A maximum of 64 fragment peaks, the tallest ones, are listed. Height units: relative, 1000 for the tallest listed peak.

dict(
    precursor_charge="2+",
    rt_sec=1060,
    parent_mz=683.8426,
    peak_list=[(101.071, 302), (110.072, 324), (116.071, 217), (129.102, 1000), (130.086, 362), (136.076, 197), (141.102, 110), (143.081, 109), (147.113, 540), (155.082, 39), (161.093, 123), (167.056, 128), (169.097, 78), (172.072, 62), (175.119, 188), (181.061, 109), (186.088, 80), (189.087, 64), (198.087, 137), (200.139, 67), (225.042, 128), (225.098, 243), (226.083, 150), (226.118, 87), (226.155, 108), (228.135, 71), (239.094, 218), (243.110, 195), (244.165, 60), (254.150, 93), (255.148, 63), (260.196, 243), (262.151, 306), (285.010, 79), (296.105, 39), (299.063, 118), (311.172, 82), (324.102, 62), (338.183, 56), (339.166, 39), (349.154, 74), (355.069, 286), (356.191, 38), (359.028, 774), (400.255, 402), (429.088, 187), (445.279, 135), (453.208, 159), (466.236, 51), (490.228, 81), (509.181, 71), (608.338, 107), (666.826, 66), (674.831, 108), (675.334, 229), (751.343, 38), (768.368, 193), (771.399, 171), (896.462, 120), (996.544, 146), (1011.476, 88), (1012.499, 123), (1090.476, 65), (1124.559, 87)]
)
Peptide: QNLDKC(cam)YGQIK
How sure: 99%
Other candidates: nothing close
Theoretical neutral mass: 1365.6711 Da | Intensity explained: 46% | Backbone bonds with an ion: 9 of 10 | Observed mass: 1365.671 Da | Order not fixed by the main ion series: Q1-N2
Peak assignments:
101.071 a1+
129.102 y1-H2O+
130.086 y1-NH3+
136.076 imm(Y)
147.113 y1+
225.098 b2-H2O+
226.083 b2-NH3+
243.110 b2+
260.196 y2+
338.183 b3-H2O+
339.166 b3-NH3+
356.191 b3+
445.279 y4+
453.208 b4-H2O+
490.228 b8++
509.181 internal C(cam)YGQ
608.338 y5+
674.831 parent-H2O++
675.334 parent-NH3++
751.343 y6-NH3+
768.368 y6+
896.462 y7+
1011.476 y8+
1090.476 b9-NH3+
1124.559 y9+

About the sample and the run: The sample derives from Homo sapiens. The sample: material: lung tissue; clinical group: lung squamous cell carcinoma tumor; method: label-free LC-MS/MS, Q Exactive, basic reversed-phase fractionation; fraction: bRPLC fraction 04. Proteolysis: trypsin. Method used for fragmentation: HCD.